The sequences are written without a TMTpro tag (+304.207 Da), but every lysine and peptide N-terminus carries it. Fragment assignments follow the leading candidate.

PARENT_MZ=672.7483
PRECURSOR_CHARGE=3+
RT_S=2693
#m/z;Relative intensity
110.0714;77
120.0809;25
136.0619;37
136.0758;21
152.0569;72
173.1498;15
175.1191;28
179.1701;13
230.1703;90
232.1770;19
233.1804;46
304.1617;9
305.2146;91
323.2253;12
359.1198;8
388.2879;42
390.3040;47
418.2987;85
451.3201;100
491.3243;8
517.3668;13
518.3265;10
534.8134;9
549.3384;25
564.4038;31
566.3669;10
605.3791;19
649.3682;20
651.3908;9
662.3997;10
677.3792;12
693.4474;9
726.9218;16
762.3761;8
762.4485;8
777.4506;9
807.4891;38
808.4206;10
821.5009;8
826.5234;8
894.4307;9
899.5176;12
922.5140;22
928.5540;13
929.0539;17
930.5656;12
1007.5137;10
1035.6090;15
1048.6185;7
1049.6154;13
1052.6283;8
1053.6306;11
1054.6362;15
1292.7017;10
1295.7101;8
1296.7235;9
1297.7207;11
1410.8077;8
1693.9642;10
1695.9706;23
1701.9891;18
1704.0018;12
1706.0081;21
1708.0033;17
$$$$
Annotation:
m/z 305.21: intact tag
m/z 359.12: internal-DNE
m/z 390.30: a1
m/z 418.30: b1
m/z 451.32: y1
m/z 491.32: b3^2
m/z 549.34: b2
m/z 564.40: y2
m/z 605.38: b5^2
m/z 662.40: b6^2
m/z 693.45: y3
m/z 726.92: b7^2
m/z 807.49: y4
m/z 922.51: y5
m/z 1035.61: y6
ID: IMKLDNEIK
Probability: 0.99
Modified residues: only the fixed ones
Calculated mass: 2015.2271 Da
Precursor mass error: -2.0 ppm
Bonds covered: 8 of 8
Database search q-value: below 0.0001
Species: Homo sapiens
Observed mass: 2015.223 Da
Order not fixed by the main ion series: none

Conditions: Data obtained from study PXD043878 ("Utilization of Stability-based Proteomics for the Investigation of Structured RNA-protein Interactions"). The biological source of the sample is Homo sapiens. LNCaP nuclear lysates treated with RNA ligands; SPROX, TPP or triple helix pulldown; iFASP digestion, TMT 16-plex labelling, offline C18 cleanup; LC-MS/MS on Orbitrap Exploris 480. Sample conditions: strain: LNCaP; material: nuclear lysate. Proteins were proteolysed with trypsin. Fragmentation by HCD; spectra measured on Orbitrap Exploris 480.